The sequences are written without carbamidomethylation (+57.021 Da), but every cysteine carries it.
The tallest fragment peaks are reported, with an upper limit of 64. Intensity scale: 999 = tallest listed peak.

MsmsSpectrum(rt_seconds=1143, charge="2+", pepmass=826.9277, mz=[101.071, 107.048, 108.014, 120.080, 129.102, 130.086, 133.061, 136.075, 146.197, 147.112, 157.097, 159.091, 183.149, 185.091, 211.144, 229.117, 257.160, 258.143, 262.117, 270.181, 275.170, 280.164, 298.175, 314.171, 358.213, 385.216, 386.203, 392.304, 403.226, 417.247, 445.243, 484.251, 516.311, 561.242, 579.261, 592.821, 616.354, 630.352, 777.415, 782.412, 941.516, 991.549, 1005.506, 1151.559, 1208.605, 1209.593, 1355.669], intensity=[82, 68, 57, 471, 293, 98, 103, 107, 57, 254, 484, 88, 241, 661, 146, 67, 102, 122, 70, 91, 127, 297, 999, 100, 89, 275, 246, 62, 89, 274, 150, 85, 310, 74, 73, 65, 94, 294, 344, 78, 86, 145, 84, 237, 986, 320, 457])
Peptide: SPLFGCTLFNIQQK [99%]
Modifications: only the fixed ones
Monoisotopic mass: 1651.8392 Da
Mass error: +1.0 ppm
Bond coverage: 10 of 13
Order taken from the database: S1-P2, G5-C6, T7-L8
Fragment annotation: 101.071 is imm. Q; 120.080 is imm. F; 129.102 is y(1)-H2O+; 130.086 is y(1)-NH3+; 147.112 is y(1)+; 157.097 is a(2)+; 183.149 is internal PL-CO; 185.091 is b(2)+; 211.144 is internal PL; 257.160 is y(2)-H2O+; 258.143 is y(2)-NH3+; 262.117 is internal FN; 270.181 is a(3)+; 275.170 is y(2)+; 280.164 is b(3)-H2O+; 298.175 is b(3)+; 358.213 is internal PLF; 385.216 is y(3)-H2O+; 386.203 is y(3)-NH3+; 403.226 is y(3)+; 417.247 is a(4)+; 445.243 is b(4)+; 484.251 is b(5)-H2O+; 516.311 is y(4)+; 630.352 is y(5)+; 777.415 is y(6)+; 991.549 is y(8)+; 1208.605 is y(10)+; 1355.669 is y(11)+

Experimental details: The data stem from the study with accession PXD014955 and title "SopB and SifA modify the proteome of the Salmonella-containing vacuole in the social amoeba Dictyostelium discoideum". Organisms in this study: Dictyostelium discoideum and Salmonella enterica subsp. enterica serovar Typhimurium str. 14028S. The study asks how the Salmonella Typhimurium effectors SopB and SifA remodel the Salmonella-containing vacuole in the amoeba Dictyostelium discoideum. Fractions enriched in the vacuoles were isolated from amoebae infected with wild-type, sopB or sifA bacteria and analysed by gel-fractionated shotgun proteomics. Experimental condition: fraction: gel slice 1. The digestion used trypsin. How were the spectra acquired? On Q Exactive, using HCD.